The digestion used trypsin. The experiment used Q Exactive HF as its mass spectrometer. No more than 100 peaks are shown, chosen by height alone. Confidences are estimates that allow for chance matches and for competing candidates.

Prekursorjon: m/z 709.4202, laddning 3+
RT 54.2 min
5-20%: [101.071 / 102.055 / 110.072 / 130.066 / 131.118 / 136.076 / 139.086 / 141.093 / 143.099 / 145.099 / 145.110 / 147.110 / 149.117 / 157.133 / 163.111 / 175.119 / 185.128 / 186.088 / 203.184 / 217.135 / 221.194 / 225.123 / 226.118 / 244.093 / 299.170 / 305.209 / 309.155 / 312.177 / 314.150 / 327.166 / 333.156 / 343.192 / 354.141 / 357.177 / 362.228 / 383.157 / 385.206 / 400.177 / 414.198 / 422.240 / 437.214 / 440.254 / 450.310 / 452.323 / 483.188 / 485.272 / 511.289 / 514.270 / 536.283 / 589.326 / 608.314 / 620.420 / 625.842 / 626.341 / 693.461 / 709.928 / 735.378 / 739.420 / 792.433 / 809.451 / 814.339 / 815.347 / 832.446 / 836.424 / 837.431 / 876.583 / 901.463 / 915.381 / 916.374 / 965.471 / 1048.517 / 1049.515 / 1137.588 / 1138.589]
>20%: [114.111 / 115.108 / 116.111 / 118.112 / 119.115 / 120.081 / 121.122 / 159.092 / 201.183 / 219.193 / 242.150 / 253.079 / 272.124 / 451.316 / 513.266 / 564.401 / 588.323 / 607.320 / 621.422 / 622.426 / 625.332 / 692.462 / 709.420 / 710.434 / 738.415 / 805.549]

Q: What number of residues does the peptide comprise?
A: Its length is 18 residues.

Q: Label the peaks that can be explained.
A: imm. Q = 101.071, tag reporter = 114.111, tag reporter = 115.108, tag reporter = 116.111, tag reporter = 118.112, tag reporter = 119.115, tag reporter = 121.122, b2-NH3+ = 225.123, b2+ = 242.150, int DGV = 272.124, int IAN = 299.170, int PQT-H2O = 309.155, int PQT = 327.166, b3+ = 357.177, b4+ = 414.198, y1+ = 451.316, y1+ iso1 = 452.323, a5+ = 485.272, int PQTIA = 511.289, b5+ = 513.266, b5+ iso1 = 514.270, y2+ = 564.401, y3+ = 621.422, y3+ iso1 = 622.426, int PQTIAN = 625.332, int PQTIAN iso1 = 626.341, y4+ = 692.462, y4+ iso1 = 693.461, prec+++ = 709.420, y5+ = 805.549, y6+ = 876.583, b11+ = 1137.588, b11+ iso1 = 1138.589

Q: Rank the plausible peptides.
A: LQDGVPQTIANLAIAGIK(itraq8)
Confidence: 99%

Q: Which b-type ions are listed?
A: b2, b3, b4, b5 and b11.

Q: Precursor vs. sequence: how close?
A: Calculation gives m/z 709.4211, hence an error of -1.2 ppm.

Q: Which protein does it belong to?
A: Phospholipid-transporting ATPase (C7M84_004527, A0A3R7T1R5), residues 709 to 726.

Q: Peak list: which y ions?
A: y1, y2, y3, y4, y5 and y6.